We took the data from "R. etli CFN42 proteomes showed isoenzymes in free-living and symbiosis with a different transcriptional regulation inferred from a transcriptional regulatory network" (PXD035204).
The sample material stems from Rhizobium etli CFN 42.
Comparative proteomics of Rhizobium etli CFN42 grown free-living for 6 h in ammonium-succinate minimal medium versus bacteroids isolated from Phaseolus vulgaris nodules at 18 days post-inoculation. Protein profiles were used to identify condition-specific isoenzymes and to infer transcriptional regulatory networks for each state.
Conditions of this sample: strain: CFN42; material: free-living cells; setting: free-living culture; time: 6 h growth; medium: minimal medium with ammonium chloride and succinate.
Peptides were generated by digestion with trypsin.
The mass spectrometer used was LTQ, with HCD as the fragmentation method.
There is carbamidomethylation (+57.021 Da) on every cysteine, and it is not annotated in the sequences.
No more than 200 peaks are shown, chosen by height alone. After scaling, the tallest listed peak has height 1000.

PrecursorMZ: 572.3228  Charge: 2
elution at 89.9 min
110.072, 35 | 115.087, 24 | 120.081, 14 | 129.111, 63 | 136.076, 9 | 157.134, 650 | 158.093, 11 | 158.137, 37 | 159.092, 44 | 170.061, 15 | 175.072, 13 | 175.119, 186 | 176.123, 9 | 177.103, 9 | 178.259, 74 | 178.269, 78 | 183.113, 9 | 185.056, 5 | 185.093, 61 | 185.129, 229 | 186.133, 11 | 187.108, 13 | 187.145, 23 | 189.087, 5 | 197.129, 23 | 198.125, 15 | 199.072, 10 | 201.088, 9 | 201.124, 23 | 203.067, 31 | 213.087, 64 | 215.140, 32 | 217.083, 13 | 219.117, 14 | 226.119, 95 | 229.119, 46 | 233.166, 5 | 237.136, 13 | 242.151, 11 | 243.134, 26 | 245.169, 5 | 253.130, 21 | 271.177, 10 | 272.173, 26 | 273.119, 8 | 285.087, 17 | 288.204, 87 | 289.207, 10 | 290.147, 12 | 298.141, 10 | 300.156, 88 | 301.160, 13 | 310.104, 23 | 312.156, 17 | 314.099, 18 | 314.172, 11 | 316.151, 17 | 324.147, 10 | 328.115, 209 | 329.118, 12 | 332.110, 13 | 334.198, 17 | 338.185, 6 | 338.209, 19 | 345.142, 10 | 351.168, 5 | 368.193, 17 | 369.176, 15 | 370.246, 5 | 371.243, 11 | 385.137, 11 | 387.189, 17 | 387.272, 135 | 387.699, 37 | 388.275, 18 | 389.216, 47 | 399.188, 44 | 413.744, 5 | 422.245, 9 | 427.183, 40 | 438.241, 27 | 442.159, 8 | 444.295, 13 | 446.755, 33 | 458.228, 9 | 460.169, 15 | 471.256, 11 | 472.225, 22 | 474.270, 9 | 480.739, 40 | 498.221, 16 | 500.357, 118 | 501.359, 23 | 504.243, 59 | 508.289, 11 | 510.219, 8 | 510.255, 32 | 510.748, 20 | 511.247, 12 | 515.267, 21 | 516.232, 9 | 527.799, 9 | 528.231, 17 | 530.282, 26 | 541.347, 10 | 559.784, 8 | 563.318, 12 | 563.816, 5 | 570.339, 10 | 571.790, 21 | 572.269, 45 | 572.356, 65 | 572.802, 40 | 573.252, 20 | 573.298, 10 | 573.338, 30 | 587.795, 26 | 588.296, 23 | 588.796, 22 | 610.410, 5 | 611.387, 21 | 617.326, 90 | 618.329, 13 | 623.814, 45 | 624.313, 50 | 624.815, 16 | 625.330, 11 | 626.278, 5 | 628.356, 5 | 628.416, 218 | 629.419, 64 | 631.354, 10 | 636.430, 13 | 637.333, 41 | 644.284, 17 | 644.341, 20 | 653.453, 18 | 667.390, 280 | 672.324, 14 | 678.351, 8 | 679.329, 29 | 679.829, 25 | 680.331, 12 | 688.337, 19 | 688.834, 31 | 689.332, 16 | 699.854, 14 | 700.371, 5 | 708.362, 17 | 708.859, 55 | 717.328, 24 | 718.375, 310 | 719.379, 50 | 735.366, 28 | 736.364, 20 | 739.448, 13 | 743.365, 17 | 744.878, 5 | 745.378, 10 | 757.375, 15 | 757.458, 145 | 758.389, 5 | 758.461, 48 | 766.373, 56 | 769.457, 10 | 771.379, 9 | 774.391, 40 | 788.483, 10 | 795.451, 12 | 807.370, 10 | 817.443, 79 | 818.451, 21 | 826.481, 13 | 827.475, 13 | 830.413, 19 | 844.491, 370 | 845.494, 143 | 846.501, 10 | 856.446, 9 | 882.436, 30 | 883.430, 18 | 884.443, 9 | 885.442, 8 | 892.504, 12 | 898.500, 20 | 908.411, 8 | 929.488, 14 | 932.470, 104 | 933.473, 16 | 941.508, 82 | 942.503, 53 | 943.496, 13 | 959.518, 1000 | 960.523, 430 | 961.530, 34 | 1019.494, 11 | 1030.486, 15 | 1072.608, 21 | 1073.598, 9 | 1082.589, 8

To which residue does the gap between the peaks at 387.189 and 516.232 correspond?
They sit 129.043 apart, and that matches glutamate (E) (residue mass 129.043).

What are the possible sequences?
#1 ALDSEQIVIR, 99%

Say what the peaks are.
  959.518 y8
  157.134 a2
  960.523 y8 isotope
  844.491 y7
  185.129 b2
  628.416 y5
  175.119 y1
  757.458 y6
  845.494 y7 isotope
  387.272 y3
  500.357 y4
  300.156 b3
  288.204 y2
  941.508 y8-H2O
  629.419 y5 isotope
  942.503 y8-H2O isotope
  758.461 y6 isotope
  229.119 internal LD
  158.137 a2 isotope
  961.530 y8 2nd isotope
  203.067 internal DS
  501.359 y4 isotope
  201.124 internal LD-CO
  611.387 y5-NH3
  1072.608 y9
  314.099 internal DSE-H2O
  388.275 y3 isotope
  316.151 internal LDS
  644.284 b6
  387.189 b4
  498.221 b5-H2O
  757.375 b7
  460.169 internal DSEQ
  369.176 b4-H2O
  826.481 y7-H2O
  175.072 internal DS-CO
  739.448 y6-H2O
  332.110 internal DSE
  217.083 internal SE
  301.160 b3 isotope
  563.318 p-H2O++
  186.133 b2 isotope
  242.151 internal QI
  471.256 y8-H2O++
  158.093 y1-NH3
  345.142 internal SEQ
  199.072 internal SE-H2O
  271.177 y2-NH3
  846.501 y7 2nd isotope
  298.141 internal LDS-H2O
  289.207 y2 isotope
  856.446 b8
  516.232 b5
  176.123 y1 isotope
  458.228 internal SEQI
  527.799 y9-H2O++
  189.087 internal SE-CO
  413.744 y7-H2O++
  370.246 y3-NH3
  626.278 b6-H2O
  185.056 internal DS-H2O
  563.816 p-H2O++ isotope
Another precursor seems to contribute: DPDVTIDVDR, charge 2, m/z 572.78; its peaks: b2 213.087, y2 290.147, b3 328.115, y3 389.216, b4 427.183, y4 504.243, b5 528.231, y5 617.326, y6 718.375, y7 817.443, y8 932.470